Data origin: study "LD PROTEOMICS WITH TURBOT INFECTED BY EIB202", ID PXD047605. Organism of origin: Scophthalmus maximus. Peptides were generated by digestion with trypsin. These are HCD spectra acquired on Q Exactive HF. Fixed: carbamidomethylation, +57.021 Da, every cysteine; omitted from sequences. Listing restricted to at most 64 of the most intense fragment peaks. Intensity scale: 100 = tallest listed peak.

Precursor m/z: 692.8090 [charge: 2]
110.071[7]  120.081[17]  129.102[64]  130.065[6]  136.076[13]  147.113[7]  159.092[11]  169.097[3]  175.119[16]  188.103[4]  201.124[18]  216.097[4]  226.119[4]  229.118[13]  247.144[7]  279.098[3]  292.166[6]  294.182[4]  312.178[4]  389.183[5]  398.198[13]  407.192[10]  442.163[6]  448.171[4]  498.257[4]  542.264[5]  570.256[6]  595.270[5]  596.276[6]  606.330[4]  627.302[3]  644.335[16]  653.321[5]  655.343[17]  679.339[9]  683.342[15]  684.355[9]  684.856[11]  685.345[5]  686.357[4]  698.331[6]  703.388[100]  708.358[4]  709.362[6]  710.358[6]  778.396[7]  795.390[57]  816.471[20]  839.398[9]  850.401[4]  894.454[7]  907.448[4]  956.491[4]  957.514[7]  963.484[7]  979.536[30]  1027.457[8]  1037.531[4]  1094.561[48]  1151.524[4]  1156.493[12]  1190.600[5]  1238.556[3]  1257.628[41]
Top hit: VEEGMWEETFK
Certainty: very likely
Other possibilities: nothing close
Calculated monoisotopic mass: 1383.6017 Da | Error: +1.3 ppm | Intensity explained: 21% | Bond coverage: 6 of 10 | Precursor neutral mass: 1383.603 Da | Residues whose order the peaks leave open: V1-E2, G4-M5, E7-T9
Matched peaks: immonium F (120.081), y1-H2O (129.102), y1 (147.113), immonium W (159.092), a2 (201.124), b2 (229.118), y2 (294.182), y5 (653.321), y6 (839.398), y8 (1027.457), y9 (1156.493)
Probably co-isolated: KYDYIPNFAVR, 2+, precursor 693.36. Ions: y1 (175.119), b2 (292.166), b3 (407.192), b4 (570.256), b5 (683.342), y6 (703.388), y7 (816.471), y8 (979.536), y9 (1094.561), y10 (1257.628)